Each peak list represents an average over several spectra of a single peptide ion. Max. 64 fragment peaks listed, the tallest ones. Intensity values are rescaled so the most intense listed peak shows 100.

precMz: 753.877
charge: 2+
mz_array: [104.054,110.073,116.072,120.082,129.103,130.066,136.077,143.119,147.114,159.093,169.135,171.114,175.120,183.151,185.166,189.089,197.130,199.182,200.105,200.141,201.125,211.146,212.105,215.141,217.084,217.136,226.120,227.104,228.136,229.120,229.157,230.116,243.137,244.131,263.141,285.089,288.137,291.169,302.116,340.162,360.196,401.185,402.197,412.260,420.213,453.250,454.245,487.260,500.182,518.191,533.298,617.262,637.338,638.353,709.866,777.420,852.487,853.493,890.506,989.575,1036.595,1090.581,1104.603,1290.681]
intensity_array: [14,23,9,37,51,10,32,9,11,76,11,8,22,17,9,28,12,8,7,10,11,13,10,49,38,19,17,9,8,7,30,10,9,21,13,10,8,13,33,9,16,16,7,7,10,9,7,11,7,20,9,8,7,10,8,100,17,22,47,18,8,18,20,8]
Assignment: SEWDVLPFLESGK - confident
Modifications: none
Monoisotopic mass: 1505.7402 Da
Backbone bonds with an ion: 9 of 12
Organism: Escherichia coli
Stretches of unproven order: S1-E2, P7-F8, S11-G12
Assignments:
120.082 → imm(F)
129.103 → y1-H2O
147.114 → y1
159.093 → imm(W)
183.151 → int. LP-CO
189.089 → a2
211.146 → int. LP
215.141 → int. LE-CO
217.084 → b2
243.137 → int. LE
291.169 → y3
302.116 → int. WD
401.185 → int. WDV
402.197 → y4-H2O
420.213 → y4
487.260 → int. PFLE
500.182 → b4-H2O
518.191 → b4
533.298 → y5
617.262 → b5
637.338 → y11-NH3^2
777.420 → y7
890.506 → y8
989.575 → y9
1104.603 → y10
1290.681 → y11

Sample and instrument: Species of origin: Escherichia coli. Which fragmentation method? HCD.